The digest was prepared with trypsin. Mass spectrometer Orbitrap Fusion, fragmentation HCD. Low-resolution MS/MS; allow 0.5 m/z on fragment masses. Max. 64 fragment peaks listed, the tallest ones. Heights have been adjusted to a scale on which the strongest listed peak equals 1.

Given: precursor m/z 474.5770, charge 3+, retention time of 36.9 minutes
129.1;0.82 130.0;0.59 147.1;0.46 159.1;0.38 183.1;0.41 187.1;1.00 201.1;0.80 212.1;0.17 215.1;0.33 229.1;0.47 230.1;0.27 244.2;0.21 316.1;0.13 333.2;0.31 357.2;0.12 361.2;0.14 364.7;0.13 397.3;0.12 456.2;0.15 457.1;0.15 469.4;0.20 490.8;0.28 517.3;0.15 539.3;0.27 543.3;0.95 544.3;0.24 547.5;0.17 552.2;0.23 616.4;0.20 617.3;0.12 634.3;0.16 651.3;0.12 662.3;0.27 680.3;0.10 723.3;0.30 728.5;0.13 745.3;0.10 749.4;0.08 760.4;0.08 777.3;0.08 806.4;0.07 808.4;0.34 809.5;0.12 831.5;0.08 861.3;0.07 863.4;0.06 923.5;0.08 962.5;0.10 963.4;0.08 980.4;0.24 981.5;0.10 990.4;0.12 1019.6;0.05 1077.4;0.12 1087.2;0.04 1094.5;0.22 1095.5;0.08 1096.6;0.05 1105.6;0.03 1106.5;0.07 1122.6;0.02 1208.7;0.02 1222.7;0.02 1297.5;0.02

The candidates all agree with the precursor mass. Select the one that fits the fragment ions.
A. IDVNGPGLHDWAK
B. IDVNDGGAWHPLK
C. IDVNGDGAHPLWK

Candidate C, IDVNGDGAHPLWK. Matched fragment ions of the b and y series: 7 for A, 9 for B and 11 for C.

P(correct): 0.99
Assigned peaks:
129.1: y(1)-H2O
147.1: y(1)
159.1: imm. W
201.1: a(2)
229.1: b(2)
316.1: y(2)-NH3
333.2: y(2)
490.8: y(9)²⁺
543.3: y(4)
544.3: y(4) 13C
662.3: y(5)-H2O
680.3: y(5)
808.4: y(7)
809.5: y(7) 13C
861.3: b(9)-H2O
923.5: y(8)
962.5: y(9)-H2O
980.4: y(9)
981.5: y(9) 13C
1077.4: y(10)-NH3
1094.5: y(10)
1095.5: y(10) 13C